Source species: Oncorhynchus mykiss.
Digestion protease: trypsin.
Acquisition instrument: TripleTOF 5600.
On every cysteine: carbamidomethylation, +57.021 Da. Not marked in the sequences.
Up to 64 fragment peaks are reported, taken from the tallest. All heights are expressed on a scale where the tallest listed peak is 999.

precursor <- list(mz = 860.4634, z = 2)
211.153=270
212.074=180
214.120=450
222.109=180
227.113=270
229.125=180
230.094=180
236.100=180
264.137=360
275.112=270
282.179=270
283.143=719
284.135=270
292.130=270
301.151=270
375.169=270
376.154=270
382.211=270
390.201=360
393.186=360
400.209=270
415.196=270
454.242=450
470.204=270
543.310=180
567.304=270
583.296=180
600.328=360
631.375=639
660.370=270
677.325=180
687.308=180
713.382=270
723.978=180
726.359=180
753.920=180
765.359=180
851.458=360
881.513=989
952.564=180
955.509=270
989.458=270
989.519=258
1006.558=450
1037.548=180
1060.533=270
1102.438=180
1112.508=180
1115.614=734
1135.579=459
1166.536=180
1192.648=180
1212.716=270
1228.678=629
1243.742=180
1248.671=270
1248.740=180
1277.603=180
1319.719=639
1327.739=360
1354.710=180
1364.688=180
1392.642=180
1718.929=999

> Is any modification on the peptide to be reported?
No reportable modification.

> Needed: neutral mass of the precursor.
With 1.00728 as the proton mass, (m/z − 1.00728) × 2 = 1718.912 Da.

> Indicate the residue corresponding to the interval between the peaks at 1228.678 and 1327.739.
Between the peaks lies a gap of 99.061, matching valine (V), for which the residue mass is 99.068.

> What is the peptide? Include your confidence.
QYTVIYAPLAGGPELK, probability 98%

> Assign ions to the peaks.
{"y5": 543.310, "y6": 600.328, "y9": 881.513, "y10": 952.564, "y11": 1115.614, "y12": 1228.678, "y13": 1327.739, "b2": 292.130, "b3-H2O": 375.169, "b3-NH3": 376.154, "a2": 264.137, "precursor-H2O++": 851.458, "internal APL": 282.179}

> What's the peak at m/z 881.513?
m/z 881.513 is labelled y9, which refers to the last 9 residues (PLAGGPELK), charge 1+.